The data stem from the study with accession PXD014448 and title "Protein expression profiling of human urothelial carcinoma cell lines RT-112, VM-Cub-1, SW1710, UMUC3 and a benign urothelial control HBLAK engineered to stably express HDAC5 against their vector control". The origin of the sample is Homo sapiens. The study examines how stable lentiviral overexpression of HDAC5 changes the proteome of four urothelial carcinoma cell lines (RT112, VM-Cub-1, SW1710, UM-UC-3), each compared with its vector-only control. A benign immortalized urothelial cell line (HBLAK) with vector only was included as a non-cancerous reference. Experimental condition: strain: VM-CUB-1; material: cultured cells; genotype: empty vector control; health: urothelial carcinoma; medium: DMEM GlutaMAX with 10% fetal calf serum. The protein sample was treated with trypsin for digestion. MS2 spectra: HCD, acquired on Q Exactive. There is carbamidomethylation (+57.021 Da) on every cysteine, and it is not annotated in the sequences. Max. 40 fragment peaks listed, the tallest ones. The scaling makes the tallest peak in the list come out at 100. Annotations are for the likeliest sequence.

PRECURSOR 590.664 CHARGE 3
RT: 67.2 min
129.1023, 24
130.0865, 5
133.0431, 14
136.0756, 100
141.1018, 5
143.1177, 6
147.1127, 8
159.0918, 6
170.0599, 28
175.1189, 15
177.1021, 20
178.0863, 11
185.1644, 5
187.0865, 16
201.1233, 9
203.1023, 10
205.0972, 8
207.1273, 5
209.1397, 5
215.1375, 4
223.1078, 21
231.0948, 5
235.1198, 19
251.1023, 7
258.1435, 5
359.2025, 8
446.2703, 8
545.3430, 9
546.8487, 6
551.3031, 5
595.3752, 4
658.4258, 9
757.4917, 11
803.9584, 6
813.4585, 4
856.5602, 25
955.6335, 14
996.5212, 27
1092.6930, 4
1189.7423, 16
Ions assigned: y_1 175.1189; y_4 446.2703; y_5 545.3430; y_6 658.4258; y_7 757.4917; y_8 856.5602; y_9 955.6335; y_10 1092.6930; y_10^2 546.8487; y_11 1189.7423; y_11^2 595.3752; y_15^2 803.9584; b_2 251.1023; a_2 223.1078; TV internal 201.1233; PH internal 235.1198; SGL internal 258.1435; imm C(cam) 133.0431; imm Y 136.0756
Potential peptides: {"YSGLCPHVVVLVATVR": "high"}
Elemental formula: C80H132N22O21S | Matched intensity: 58% | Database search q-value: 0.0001 | Source protein: C-1-tetrahydrofolate synthase, cytoplasmic (MTHFD1, P11586) | Order not fixed by the main ion series: G3-C5, A13-V15